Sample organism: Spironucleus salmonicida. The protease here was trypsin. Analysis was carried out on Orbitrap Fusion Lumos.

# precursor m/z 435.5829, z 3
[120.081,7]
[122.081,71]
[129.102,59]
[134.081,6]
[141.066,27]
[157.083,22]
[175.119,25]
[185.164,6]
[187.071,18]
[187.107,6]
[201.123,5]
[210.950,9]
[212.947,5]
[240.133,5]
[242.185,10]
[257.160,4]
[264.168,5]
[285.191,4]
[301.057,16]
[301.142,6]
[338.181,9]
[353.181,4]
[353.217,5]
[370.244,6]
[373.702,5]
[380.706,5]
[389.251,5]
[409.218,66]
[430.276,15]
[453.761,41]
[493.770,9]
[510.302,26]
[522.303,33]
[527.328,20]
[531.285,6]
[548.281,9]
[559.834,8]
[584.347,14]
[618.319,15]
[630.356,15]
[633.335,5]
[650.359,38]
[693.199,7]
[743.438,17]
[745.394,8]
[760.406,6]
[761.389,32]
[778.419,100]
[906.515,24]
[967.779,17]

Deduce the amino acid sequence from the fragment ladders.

The precursor has m/z 435.5829 and charge 3+, which gives a neutral mass of 1303.727 Da.

y ladder, read from the C-terminal end, beginning with water plus a proton (19.018):
y1 175.119: +156.101 = R
y2 338.181: +163.062 = Y
y3 409.218: +71.037 = A
y4 522.303: +113.085 = L/I
y5 650.359: +128.056 = Q
y6 778.419: +128.060 = Q
y7 906.515: +128.096 = K
Gap between the last y ion and the whole peptide (MH+): 398.22 = unidentified residues

Putting the steps together: [gap 398.22]KQQLAYR. This is not a full sequence. L is written for L/I.

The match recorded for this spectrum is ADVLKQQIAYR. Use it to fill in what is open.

- ADVL: calculated 398.217, observed 398.22
Whole peptide: calculated 1303.725 Da, measured 1303.727.

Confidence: almost certain
Fragment matches: 175.119 is y1, 187.071 is b2, 242.185 is internal LK, 257.160 is internal KQ, 338.181 is y2, 370.244 is internal LKQ, 409.218 is y3, 453.761 is y7^2+, 510.302 is y8^2+, 522.303 is y4, 559.834 is y9^2+, 633.335 is y5-NH3, 650.359 is y5, 761.389 is y6-NH3, 778.419 is y6, 906.515 is y7